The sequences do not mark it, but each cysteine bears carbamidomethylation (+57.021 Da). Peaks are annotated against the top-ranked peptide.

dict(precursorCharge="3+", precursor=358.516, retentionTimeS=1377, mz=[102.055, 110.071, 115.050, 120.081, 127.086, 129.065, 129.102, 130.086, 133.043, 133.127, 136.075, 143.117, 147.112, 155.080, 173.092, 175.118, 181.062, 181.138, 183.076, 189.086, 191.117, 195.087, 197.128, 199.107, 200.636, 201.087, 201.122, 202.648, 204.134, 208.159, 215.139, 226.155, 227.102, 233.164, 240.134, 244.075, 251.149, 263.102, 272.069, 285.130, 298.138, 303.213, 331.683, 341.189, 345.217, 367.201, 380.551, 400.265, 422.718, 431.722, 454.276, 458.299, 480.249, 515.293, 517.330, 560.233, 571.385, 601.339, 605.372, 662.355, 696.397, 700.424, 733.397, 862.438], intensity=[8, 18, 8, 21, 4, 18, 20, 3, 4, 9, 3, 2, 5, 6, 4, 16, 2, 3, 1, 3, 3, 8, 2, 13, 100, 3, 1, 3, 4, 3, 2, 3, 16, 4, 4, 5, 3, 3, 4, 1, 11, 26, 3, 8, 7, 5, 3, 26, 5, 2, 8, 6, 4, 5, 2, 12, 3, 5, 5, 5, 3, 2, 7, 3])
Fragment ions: imm(E) (102.06), b2+ (115.05), imm(F) (120.08), int(GP-CO) (127.09), int(GP) (155.08), int(EA-CO) (173.09), y1+ (175.12), int(EA-H2O) (183.08), int(PE-CO) (199.11), y3++ (200.64), int(EA) (201.09), int(PK) (226.16), int(PE) (227.10), int(FD) (263.10), int(PEA) (298.14), y2+ (303.21), y5++ (331.68), y6++ (367.20), y3+ (400.27), y7-H2O++ (422.72), y7++ (431.72), y8++ (480.25), y4+ (515.29), int(PEAFD) (560.23), y5+ (662.36), y6+ (733.40), y7+ (862.44)
Best candidate: GGPEAFDPKR, probability 99%
Modifications: none; Chemical formula: C47H72N14O15; Calculated mass: 1072.5302 Da; Intensity explained: 63%; Protein: Exocyst complex component 5 (EXOC5, O00471); Position in protein: 32-41; Protein's organism: Homo sapiens; Order taken from the database: none

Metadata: Sample origin: Homo sapiens. Recorded for this sample: extract: whole proteome; method: triplex SILAC (light/medium/heavy), basic reversed-phase fractionation, Q Exactive; silac mix: light lenalidomide 1 uM, medium lenalidomide 10 uM, heavy DMSO; fraction: 11. Digested with trypsin. The data were collected using HCD fragmentation.